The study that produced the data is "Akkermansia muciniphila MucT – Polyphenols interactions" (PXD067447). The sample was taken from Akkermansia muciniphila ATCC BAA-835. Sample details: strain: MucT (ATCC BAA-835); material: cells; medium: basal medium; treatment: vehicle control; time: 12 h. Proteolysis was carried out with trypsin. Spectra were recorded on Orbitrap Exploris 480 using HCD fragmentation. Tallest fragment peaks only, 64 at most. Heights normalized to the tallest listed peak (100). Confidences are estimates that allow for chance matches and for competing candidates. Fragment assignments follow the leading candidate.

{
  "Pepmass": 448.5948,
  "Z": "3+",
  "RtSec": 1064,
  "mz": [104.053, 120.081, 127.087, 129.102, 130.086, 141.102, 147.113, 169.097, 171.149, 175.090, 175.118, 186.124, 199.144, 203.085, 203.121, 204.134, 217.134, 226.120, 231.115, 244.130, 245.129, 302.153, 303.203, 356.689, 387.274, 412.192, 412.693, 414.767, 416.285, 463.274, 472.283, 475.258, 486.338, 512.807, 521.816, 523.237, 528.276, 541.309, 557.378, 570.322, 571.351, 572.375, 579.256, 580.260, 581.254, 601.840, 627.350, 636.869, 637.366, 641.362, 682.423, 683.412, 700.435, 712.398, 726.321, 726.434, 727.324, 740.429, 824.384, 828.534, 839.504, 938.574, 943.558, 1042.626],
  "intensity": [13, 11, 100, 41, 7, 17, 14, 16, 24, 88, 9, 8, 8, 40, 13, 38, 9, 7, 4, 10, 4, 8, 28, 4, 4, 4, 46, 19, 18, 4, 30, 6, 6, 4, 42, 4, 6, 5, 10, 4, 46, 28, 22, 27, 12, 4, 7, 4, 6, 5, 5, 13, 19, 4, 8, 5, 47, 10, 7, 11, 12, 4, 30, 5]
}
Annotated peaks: 104.053 = Imm-M | 129.102 = y1-H2O | 130.086 = y1-NH3 | 147.113 = y1 | 171.149 = int VV-CO | 175.090 = a2 | 186.124 = y2-H2O | 199.144 = int VV | 203.085 = b2 | 203.121 = int MV-CO | 204.134 = y2 | 231.115 = int MV | 244.130 = int DK | 302.153 = b3 | 303.203 = y3 | 414.767 = y8 2+ | 416.285 = y4 | 463.274 = y9-H2O 2+ | 472.283 = y9 2+ | 512.807 = y10-H2O 2+ | 521.816 = y10 2+ | 571.351 = y11 2+ | 572.375 = y6 | 636.869 = y12 2+ | 637.366 = y12 2+ isotope | 683.412 = y7-NH3 | 700.435 = y7 | 828.534 = y8 | 943.558 = y9 | 1042.626 = y10
Putative peptide: AMVVDKQGVIVGK
How sure: 99%
PTMs: none | Elemental formula: C59H106N16O17S | Precursor error: -1.3 ppm | Intensity explained: 58% | Bond coverage: 11 of 12 | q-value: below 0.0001 | Measured neutral mass: 1342.763 Da | Order taken from the database: G8-V9